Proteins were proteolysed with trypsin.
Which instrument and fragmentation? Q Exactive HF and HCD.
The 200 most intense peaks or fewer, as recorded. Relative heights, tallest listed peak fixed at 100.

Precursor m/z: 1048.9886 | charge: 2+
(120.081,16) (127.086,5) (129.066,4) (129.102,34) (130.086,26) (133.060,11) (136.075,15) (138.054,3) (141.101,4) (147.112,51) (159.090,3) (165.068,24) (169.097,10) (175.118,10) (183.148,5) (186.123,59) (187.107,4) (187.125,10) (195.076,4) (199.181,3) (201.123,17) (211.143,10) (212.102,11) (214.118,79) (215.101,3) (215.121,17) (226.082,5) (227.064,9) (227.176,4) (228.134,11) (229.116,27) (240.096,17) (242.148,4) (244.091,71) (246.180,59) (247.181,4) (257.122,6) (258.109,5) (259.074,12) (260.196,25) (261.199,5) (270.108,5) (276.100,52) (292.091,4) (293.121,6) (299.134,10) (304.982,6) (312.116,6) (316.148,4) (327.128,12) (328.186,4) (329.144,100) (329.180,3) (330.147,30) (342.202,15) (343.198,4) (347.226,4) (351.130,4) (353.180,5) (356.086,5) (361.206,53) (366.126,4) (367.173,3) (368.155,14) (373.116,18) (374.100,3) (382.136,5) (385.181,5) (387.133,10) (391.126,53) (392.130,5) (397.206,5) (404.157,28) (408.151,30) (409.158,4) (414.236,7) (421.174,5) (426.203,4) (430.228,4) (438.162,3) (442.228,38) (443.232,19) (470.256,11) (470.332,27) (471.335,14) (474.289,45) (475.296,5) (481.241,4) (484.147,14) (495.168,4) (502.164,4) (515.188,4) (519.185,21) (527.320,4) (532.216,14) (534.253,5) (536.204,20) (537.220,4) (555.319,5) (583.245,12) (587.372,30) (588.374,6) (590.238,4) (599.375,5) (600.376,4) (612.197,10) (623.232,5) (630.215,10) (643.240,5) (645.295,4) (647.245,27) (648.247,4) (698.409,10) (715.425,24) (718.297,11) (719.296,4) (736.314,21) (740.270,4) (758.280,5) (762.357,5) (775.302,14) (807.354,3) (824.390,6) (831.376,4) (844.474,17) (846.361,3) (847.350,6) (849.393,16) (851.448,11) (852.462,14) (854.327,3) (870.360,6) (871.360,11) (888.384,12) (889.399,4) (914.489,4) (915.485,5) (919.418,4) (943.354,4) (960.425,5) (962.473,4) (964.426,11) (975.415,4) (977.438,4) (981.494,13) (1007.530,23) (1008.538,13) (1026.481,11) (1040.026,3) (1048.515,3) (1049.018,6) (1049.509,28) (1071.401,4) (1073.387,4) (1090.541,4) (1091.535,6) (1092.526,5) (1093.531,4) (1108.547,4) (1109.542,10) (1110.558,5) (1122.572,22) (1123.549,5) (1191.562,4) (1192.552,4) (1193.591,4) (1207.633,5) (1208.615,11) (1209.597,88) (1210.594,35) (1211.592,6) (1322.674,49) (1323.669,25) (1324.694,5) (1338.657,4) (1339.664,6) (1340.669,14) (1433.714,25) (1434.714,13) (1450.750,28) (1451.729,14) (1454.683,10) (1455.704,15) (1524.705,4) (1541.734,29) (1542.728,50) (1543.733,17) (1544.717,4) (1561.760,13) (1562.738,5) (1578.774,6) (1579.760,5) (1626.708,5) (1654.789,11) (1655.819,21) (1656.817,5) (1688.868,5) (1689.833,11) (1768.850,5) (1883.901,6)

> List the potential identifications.
DQM[+15.9949]QQQLSDYEQLLDVK
Reliability: 99%

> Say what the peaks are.
- y10, 1209.597
- b2, 244.091
- y2, 246.180
- y3, 361.206
- b3, 391.126
- QM[+15.9949] internal, 276.100
- y1, 147.112
- y11, 1322.674
- y4, 474.289
- y10 13C, 1210.594
- y1-18, 129.102
- y5, 587.372
- QM[+15.9949]Q internal, 404.157
- y12, 1450.750
- b5, 647.245
- LD internal, 229.116
- y1-17, 130.086
- y12-17, 1433.714
- y11 13C, 1323.669
- y6, 715.425
- y8, 1007.530
- y9, 1122.572
- b4, 519.185
- b3-18, 373.116
- EQ-18 internal, 240.096
- LS internal, 201.123
- y7, 844.474
- LLD internal, 342.202
- Y immonium, 136.075
- b6, 775.302
- QM[+15.9949]QQ internal, 532.216
- y8 13C, 1008.538
- y12-17 13C, 1434.714
- y13-17, 1561.760
- b5-64, 583.245
- b7, 888.384
- b3-64, 327.128
- QLLD internal, 470.256
- b7-17, 871.360
- y14-17, 1689.833
- y6-17, 698.409
- b5-17, 630.215
- b2-17, 227.064
- QQ internal, 257.122
- y5 13C, 588.374
- y13, 1578.774
- y10 13C2, 1211.592
- b7-64, 824.390
- b2-18, 226.082
- b6-17, 758.280
- EQ internal, 258.109
- y4 13C, 475.296
- b3 13C, 392.130
- YEQL internal, 534.253
- QQQ internal, 385.181
- SDYE internal, 495.168
- LDV internal, 328.186
- b4-17, 502.164
- y2 13C, 247.181
- y3-18, 343.198
- b5 13C, 648.247
- LSD internal, 316.148
- DV-28 internal, 187.107
- b8, 975.415
- SDY internal, 366.126
- LL internal, 227.176
- QL internal, 242.148
- b3-17, 374.100
- LL-28 internal, 199.181
- QLS internal, 329.180
- DV internal, 215.101
Probable second peptide in the scan: NVDLLSDMVQEHDEPILK, charge 2, m/z 1048.02; its peaks: b2 214.118, y2 260.196, b3 329.144, b4 442.228, y4 470.332, y5 599.375, y10 1207.633, y11 1338.657